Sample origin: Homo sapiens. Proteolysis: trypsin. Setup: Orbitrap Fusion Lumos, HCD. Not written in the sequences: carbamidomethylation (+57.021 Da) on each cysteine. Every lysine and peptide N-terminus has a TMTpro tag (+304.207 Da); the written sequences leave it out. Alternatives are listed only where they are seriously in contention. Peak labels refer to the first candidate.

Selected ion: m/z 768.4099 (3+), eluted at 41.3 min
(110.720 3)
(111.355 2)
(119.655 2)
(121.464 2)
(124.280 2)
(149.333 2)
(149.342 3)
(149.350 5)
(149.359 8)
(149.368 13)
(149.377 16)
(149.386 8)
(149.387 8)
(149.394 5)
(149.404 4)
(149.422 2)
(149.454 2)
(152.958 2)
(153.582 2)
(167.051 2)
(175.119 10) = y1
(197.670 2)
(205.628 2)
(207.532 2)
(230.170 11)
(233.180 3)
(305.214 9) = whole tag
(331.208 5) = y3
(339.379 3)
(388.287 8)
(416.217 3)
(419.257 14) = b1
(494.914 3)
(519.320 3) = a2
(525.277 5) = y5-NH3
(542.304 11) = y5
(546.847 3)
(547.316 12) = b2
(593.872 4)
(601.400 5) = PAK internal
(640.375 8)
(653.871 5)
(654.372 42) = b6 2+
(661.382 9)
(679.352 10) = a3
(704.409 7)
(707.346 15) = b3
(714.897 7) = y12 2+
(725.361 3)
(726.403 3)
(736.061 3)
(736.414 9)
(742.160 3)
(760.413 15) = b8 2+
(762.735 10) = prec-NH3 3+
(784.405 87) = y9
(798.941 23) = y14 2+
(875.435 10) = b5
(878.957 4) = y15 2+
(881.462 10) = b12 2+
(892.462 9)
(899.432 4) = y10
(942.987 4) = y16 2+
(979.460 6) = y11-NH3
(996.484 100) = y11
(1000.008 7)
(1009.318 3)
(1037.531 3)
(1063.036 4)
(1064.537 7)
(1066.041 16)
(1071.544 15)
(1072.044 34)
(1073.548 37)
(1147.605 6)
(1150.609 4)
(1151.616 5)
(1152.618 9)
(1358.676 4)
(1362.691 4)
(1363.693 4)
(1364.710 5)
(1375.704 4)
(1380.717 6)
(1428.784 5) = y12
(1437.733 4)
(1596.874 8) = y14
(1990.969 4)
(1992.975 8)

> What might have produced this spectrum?
NQCPAKPDGGGAPNGVR
Estimated confidence: 0.99

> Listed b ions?
b1, b2, b3, b5, b6, b8 and b12.

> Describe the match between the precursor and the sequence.
Theoretical m/z 768.4105; mass error -0.8 ppm.